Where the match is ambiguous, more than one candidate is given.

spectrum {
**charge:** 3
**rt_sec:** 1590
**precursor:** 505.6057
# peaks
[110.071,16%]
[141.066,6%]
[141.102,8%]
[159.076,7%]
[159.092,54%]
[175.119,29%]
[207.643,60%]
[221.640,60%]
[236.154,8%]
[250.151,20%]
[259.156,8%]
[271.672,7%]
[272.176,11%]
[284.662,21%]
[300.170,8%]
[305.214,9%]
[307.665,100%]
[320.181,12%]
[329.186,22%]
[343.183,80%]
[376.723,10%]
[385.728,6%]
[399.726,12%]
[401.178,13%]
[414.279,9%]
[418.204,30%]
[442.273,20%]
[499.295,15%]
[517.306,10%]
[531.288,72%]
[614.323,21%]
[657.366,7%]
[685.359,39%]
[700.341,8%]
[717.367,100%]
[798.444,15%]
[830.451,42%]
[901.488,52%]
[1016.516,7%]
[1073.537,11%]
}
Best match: [+304.2071]-HGN[+0.9840]ALWLNER [very strong]
Chemical formula: C61[13C]7H104N18[15N]2O19
Monoisotopic mass: 1513.7962 Da
Share of listed intensity explained: 82%
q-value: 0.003
Precursor neutral mass: 1513.795 Da
Residues the ladder does not order: N8-E9
Explained peaks:
mz,ion
175.119,y1
418.204,y3
531.288,y4
717.367,y5
830.451,y6
901.488,y7
1016.516,y8
1073.537,y9
442.273,b1
221.640,b1++
499.295,b2
250.151,b2++
614.323,b3
307.665,b3++
685.359,b4
343.183,b4++
798.444,b5
399.726,b5++
401.178,y3-NH3
700.341,y5-NH3
414.279,a1
657.366,a4
272.176,int. LW-CO
300.170,int. LW
110.071,imm H
159.092,imm W
305.214,intact tag

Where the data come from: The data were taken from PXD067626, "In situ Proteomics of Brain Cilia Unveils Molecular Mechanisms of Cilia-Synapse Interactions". The sample is from Mus musculus. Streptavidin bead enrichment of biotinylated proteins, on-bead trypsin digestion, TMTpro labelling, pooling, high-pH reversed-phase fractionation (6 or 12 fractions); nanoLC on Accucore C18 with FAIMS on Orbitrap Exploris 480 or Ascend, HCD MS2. Proteins were digested with trypsin. Fragment ions were generated by HCD.